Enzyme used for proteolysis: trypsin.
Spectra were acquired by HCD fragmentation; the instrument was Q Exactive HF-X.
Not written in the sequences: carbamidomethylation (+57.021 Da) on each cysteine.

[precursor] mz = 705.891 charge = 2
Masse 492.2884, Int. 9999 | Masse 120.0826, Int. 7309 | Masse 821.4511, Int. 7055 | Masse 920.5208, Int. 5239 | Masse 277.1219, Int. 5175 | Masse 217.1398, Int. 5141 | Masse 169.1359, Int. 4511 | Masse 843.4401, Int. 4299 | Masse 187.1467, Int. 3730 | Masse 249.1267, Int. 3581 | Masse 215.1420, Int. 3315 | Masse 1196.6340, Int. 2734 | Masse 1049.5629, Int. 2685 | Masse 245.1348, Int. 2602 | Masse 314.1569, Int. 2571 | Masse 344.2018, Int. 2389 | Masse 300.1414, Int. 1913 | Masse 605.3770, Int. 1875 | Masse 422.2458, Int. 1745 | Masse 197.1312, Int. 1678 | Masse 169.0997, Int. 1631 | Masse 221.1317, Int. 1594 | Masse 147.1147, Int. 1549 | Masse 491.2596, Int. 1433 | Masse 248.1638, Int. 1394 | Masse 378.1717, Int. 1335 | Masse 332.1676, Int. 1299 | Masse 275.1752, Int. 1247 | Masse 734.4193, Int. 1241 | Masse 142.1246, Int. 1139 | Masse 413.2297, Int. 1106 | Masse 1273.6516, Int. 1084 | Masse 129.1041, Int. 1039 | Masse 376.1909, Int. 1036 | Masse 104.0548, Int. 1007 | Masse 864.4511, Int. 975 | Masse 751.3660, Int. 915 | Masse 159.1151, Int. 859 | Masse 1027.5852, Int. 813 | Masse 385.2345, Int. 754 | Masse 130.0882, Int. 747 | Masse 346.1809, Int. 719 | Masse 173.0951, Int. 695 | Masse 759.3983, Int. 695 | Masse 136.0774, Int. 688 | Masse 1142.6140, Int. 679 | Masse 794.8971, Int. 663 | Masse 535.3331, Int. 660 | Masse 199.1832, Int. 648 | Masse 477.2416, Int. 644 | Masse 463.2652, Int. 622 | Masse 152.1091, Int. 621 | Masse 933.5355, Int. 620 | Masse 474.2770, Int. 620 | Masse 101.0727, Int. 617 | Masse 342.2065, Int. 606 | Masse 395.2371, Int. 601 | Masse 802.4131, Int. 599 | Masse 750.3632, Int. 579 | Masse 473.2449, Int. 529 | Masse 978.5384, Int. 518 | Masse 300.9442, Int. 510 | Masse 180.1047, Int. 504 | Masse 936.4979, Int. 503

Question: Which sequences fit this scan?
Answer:
1. LTFEVSELPFTK, 99%

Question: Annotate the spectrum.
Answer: 147.1147 [y1] | 248.1638 [y2] | 395.2371 [y3] | 492.2884 [y4] | 605.3770 [y5] | 734.4193 [y6] | 821.4511 [y7] | 920.5208 [y8] | 1049.5629 [y9] | 1196.6340 [y10] | 215.1420 [b2] | 491.2596 [b4] | 129.1041 [y1-H2O] | 130.0882 [y1-NH3] | 474.2770 [y4-H2O] | 197.1312 [b2-H2O] | 344.2018 [b3-H2O] | 473.2449 [b4-H2O] | 187.1467 [a2] | 221.1317 [int(TF-CO)] | 249.1267 [int(TF)] | 277.1219 [int(FE)] | 346.1809 [int(PFT)] | 376.1909 [int(FEV)] | 378.1717 [int(TFE)] | 477.2416 [int(TFEV)] | 120.0826 [F immonium]
Probably mixed in: IMSVPAMIMDHQQVIFGAK/3 at m/z 706.04, with 245.1348 [b2] | 275.1752 [y3] | 332.1676 [b3] | 422.2458 [y4] | 535.3331 [y5] | 1027.5852 [y9] | 1142.6140 [y10] | 1273.6516 [y11]